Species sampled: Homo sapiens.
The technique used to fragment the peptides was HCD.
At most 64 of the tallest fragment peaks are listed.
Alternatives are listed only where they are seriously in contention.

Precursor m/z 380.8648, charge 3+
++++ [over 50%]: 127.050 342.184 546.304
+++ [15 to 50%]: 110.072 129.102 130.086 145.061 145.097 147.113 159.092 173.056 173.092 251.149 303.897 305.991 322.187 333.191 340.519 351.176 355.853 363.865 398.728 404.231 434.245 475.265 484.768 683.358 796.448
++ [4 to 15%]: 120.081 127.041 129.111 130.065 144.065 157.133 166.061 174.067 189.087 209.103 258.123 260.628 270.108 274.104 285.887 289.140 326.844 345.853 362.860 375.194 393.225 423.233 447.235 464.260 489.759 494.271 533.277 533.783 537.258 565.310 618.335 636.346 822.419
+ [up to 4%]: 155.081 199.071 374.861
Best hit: GDTALHAAAWK
How sure: near certain
Modified residues: none
Chemical formula: C51H77N15O15
Protein's organism: Homo sapiens
Precursor neutral mass: 1139.573 Da
Annotated peaks: 342.184: y6++, 546.304: y5+, 159.092: imm. W, 110.072: imm. H, 129.102: y1-H2O+, 683.358: y6+, 147.113: y1+, 475.265: y4+, 434.245: y8++, 173.056: b2+, 398.728: y7++, 130.086: y1-NH3+, 145.061: a2+, 333.191: y2+, 173.092: internal TA, 145.097: internal TA-CO, 251.149: internal LH, 351.176: internal HAAA, 404.231: y3+, 484.768: y9++, 796.448: y7+, 322.187: internal ALH, 209.103: internal HA, 533.783: y10-H2O++ isotope, 258.123: internal AW, 393.225: internal ALHA, 375.194: p-NH3+++, 274.104: b3+, 289.140: b6-H2O++, 533.277: y10-H2O++, 423.233: internal TALH, 155.081: internal TA-H2O, 374.861: p-H2O+++